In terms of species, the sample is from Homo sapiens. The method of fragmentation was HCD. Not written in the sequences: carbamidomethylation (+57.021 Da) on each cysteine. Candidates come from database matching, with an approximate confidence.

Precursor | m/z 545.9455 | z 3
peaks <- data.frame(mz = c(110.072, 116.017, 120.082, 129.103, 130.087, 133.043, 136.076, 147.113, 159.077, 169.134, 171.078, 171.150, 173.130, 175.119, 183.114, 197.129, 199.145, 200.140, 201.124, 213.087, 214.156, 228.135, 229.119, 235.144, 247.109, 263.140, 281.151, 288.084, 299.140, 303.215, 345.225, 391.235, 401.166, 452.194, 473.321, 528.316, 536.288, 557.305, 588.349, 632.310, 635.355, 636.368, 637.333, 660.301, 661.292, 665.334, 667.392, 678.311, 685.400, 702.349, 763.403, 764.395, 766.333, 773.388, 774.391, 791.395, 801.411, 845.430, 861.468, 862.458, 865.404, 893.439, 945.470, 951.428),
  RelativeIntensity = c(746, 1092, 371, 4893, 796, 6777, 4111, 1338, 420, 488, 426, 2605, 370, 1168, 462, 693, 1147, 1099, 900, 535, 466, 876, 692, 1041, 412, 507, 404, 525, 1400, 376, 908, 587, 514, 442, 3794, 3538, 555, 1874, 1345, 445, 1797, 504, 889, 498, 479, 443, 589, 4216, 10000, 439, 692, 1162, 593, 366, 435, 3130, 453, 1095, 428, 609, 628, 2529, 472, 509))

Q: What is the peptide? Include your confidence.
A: KYVDGDLCPDGIRK (almost certain, 99%)

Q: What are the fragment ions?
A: y1 (147.113) | y2 (303.215) | y4 (473.321) | y5 (588.349) | y6 (685.400) | y7 (845.430) | b3 (391.235) | b6 (678.311) | b7 (791.395) | b8 (951.428) | y1-H2O (129.103) | y1-NH3 (130.087) | y3-NH3^2+ (200.140) | y6-H2O (667.392) | b6-H2O (660.301) | b7-H2O (773.388) | a7 (763.403) | internal DL-CO (201.124) | internal PD (213.087) | internal DL (229.119) | internal YV-CO (235.144) | internal YV (263.140) | internal DGD (288.084) | internal DGDL (401.166) | Imm-C(cam) (133.043) | Imm-Y (136.076)

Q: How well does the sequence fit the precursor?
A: Theory gives m/z 545.9435; the error is then +3.7 ppm.

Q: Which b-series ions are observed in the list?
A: b3, b6, b7 and b8.

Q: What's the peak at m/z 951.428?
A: For m/z 951.428, the assignment is b8: the first 8 residues (KYVDGDLC), charge 1+.